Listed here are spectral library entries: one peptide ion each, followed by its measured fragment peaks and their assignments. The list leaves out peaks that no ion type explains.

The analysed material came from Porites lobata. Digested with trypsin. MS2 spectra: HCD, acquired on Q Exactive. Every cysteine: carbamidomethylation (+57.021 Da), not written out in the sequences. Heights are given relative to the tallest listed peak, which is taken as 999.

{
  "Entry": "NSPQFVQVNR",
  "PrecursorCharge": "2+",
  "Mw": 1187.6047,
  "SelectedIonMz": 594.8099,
  "mz": [494.272, 762.425, 226.118, 987.537, 174.087, 615.357, 516.289, 202.082, 485.759, 890.484, 373.187, 388.230, 198.124, 289.162, 175.119, 410.167, 101.071, 873.459, 299.135, 87.056, 537.788, 167.082, 120.081, 585.804, 472.258, 499.263, 445.746, 282.108, 185.092, 157.097, 281.125, 272.135, 184.071, 228.134, 557.236, 970.514, 84.045, 699.384, 375.202],
  "rel_int": [999, 836, 688, 423, 388, 387, 338, 242, 220, 206, 169, 156, 133, 118, 109, 63, 63, 62, 57, 51, 51, 47, 41, 38, 38, 35, 34, 33, 33, 32, 31, 18, 17, 15, 15, 14, 14, 14, 14],
  "annotation": ["y8 2+", "y6", "internal-PQ", "y8", "a2", "y5", "y4", "b2", "y8-NH3 2+", "y7", "internal-PQF", "y3", "internal-PQ-CO", "y2", "y1", "b4-NH3", "immonium Q", "y7-NH3", "b3", "a1", "y9 2+", "internal-SP-H2O", "immonium F", "parent-H2O 2+", "internal-PQFV", "y4-NH3", "y7 2+", "b3-NH3", "internal-SP", "internal-SP-CO", "b3-H2O", "y2-NH3", "b2-H2O", "internal-VQ", "b5-NH3", "y8-NH3", "immonium Q-NH3", "internal-PQFVQV", "internal-QFV"]
}
Posterior probability: 0.99

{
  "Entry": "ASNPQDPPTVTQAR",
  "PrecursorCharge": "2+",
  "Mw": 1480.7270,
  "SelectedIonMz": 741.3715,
  "mz": [869.483, 341.145, 605.314, 226.118, 435.245, 984.510, 772.431, 455.189, 596.801, 475.264, 1209.623, 613.258, 596.230, 273.119, 175.119, 198.123, 574.330, 852.458, 212.103, 244.093, 662.335, 595.249, 1112.568, 481.203, 255.108, 370.171, 246.155, 340.161, 386.719, 596.310, 675.378, 556.786, 374.214],
  "rel_int": [999, 449, 291, 189, 186, 142, 76, 66, 60, 58, 52, 47, 32, 30, 28, 28, 24, 24, 23, 22, 20, 20, 20, 19, 16, 16, 15, 13, 13, 13, 13, 12, 11],
  "annotation": ["y8", "internal-PQD", "y11 2+", "internal-PQ", "y8 2+", "y9", "y7", "internal-NPQD", "y11-NH3 2+", "y4", "y11", "b6", "b6-NH3", "b3", "y1", "internal-PQ-CO", "y5", "y8-NH3", "internal-NP", "internal-QD", "y12 2+", "b6-H2O", "y10", "b5-NH3", "b3-H2O", "b4", "y2", "internal-NPQ", "y7 2+", "y11-H2O 2+", "y6", "y10 2+", "y3"]
}
Posterior probability: 0.99

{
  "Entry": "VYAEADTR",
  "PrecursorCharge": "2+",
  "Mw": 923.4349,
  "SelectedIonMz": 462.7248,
  "mz": [136.076, 235.144, 72.081, 276.167, 662.310, 263.139, 591.275, 207.113, 84.045, 825.371, 175.119, 74.061, 235.108, 88.040, 201.087, 334.176, 173.092, 374.168],
  "rel_int": [999, 865, 709, 583, 534, 243, 232, 144, 91, 85, 78, 69, 64, 40, 36, 29, 22, 21],
  "annotation": ["immonium Y", "a2", "immonium V", "y2", "y6", "b2", "y5", "internal-YA-CO", "immonium E-H2O", "y7", "y1", "immonium T", "internal-YA", "immonium D", "internal-AE", "b3", "internal-AE-CO", "y3-NH3"]
}
Posterior probability: 0.90

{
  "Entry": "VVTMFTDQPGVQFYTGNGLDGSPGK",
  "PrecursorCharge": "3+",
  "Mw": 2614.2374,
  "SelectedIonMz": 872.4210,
  "mz": [301.187, 300.192, 1002.484, 901.437, 1165.548, 382.208, 445.240, 199.144, 1312.617, 922.433, 560.264, 730.371, 282.181, 847.415, 904.424, 844.415, 204.134, 254.150, 578.300, 529.277, 233.095, 838.907, 1423.654, 380.164, 479.232, 1076.509, 1440.674, 388.219, 283.144, 413.222, 492.209, 205.101, 794.378, 985.464, 838.409, 712.336, 276.134, 1175.576, 249.123, 431.233, 248.139, 673.351, 427.230, 661.338, 711.835, 884.412, 984.475, 1148.528, 1147.532, 228.134, 283.174, 311.139, 1693.817, 201.123, 776.366, 1295.599, 231.113, 345.141, 439.197, 692.341, 1294.610, 550.305, 1304.637, 1058.498, 186.124, 237.123, 679.349, 883.426, 364.150, 265.118, 1303.640, 1157.571, 285.156, 403.237, 244.093],
  "rel_int": [999, 599, 539, 521, 394, 330, 292, 289, 276, 245, 212, 194, 178, 170, 151, 140, 137, 119, 115, 110, 108, 106, 101, 98, 96, 95, 90, 87, 85, 84, 78, 76, 74, 73, 71, 70, 68, 68, 66, 65, 65, 64, 63, 63, 61, 60, 60, 59, 57, 57, 56, 56, 55, 52, 52, 50, 49, 48, 48, 46, 45, 45, 44, 41, 40, 39, 39, 39, 38, 37, 36, 34, 34, 33, 33],
  "annotation": ["y3", "b3", "y11", "y10", "y12", "internal-QPGV", "y5", "b2", "y13", "b8", "y6", "y8", "b3-H2O", "y17 2+", "b8-H2O", "y9", "y2", "internal-PGV", "b5", "internal-PGVQF", "internal-TM", "y17-NH3 2+", "y14-NH3", "internal-TMF", "internal-VTMF", "b10", "y14", "y4", "internal-FY-CO", "b4-H2O", "internal-FTDQ", "internal-TM-CO", "b7", "y11-NH3", "y17-H2O 2+", "y14-H2O 2+ iso1", "internal-QF", "b11", "internal-FT", "b4", "internal-QF-CO", "y7", "y5-H2O", "b6-H2O", "y14-H2O 2+", "y10-NH3", "y11-H2O", "y12-NH3", "y12-H2O", "internal-VQ", "y3-H2O", "internal-FY", "y17", "internal-VT", "b7-H2O", "y13-NH3", "internal-FT-H2O", "internal-TDQ", "internal-QFY", "internal-PGVQFY", "y13-H2O", "a5", "b12 iso1", "b10-H2O", "y2-H2O", "internal-YT-CO", "b6", "y10-H2O", "internal-FTD", "internal-YT", "b12", "b11-H2O", "internal-GVQ", "a4", "internal-DQ"]
}
Posterior probability: 0.99

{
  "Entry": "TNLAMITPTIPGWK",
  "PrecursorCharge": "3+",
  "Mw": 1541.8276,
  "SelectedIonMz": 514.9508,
  "mz": [487.266, 798.450, 216.098, 399.729, 159.092, 531.259, 400.217, 329.182, 215.139, 199.108, 341.161, 181.097, 701.398, 600.351, 147.113, 171.113, 383.192, 187.144, 129.102, 333.192, 780.440, 316.168, 627.315, 299.171, 228.134, 244.137, 644.343, 390.213, 217.137, 513.249, 130.086, 203.085, 185.128, 346.179, 155.081, 417.217, 469.256, 127.087, 197.128, 899.498, 199.071, 382.209, 311.171, 503.265, 245.131, 157.134],
  "rel_int": [999, 380, 301, 298, 236, 163, 143, 142, 140, 136, 136, 126, 124, 118, 112, 104, 102, 96, 96, 94, 75, 73, 69, 68, 68, 66, 66, 62, 61, 59, 57, 51, 51, 51, 49, 45, 43, 42, 41, 40, 40, 37, 37, 31, 29, 29],
  "annotation": ["y4", "y7", "b2", "y7 2+", "immonium W", "b5", "b4", "b3", "internal-IT", "internal-TP", "internal-PGW", "internal-TP-H2O", "y6", "y5", "y1", "internal-TP-CO", "b4-NH3", "internal-IT-CO", "y1-H2O", "y2", "y7-H2O", "y2-NH3", "b6-NH3", "internal-NLA", "internal-NL", "y4 2+", "b6", "y3", "internal-MI-CO", "b5-H2O", "y1-NH3", "internal-AM", "internal-LA", "internal-MIT", "internal-PG", "internal-AMIT", "y4-H2O", "internal-PG-CO", "internal-IT-H2O", "y8", "b2-NH3", "b4-H2O", "b3-H2O", "a5", "internal-MI", "internal-LA-CO"]
}
Posterior probability: 0.99

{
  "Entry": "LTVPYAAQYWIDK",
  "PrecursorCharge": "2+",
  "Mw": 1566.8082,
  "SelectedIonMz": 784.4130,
  "mz": [197.129, 1254.616, 627.812, 233.129, 994.500, 296.197, 215.139, 136.076, 261.124, 923.462, 159.092, 332.161, 1157.563, 262.140, 187.144, 147.113, 724.367, 561.304, 129.102, 130.086, 694.320, 852.422, 531.256, 403.198, 375.224, 201.123, 207.113, 677.347, 183.113, 235.108, 350.150, 173.128, 229.119, 835.392],
  "rel_int": [999, 823, 788, 689, 588, 491, 439, 436, 388, 353, 328, 317, 299, 257, 227, 218, 198, 186, 161, 138, 136, 136, 125, 121, 93, 84, 79, 77, 69, 69, 63, 61, 58, 57],
  "annotation": ["b2-H2O", "y10", "y10 2+", "internal-PY-CO", "y8", "b3-H2O", "b2", "immonium Y", "internal-PY", "y7", "immonium W", "internal-PYA", "y9", "y2", "a2", "y1", "y5", "y4", "y1-H2O", "y1-NH3", "internal-PYAAQY", "y6", "internal-PYAAQ", "internal-PYAA", "y3", "internal-TV", "internal-YA-CO", "y11 2+", "internal-TV-H2O", "internal-YA", "internal-YW", "internal-TV-CO", "internal-ID", "y6-NH3"]
}
Posterior probability: 0.99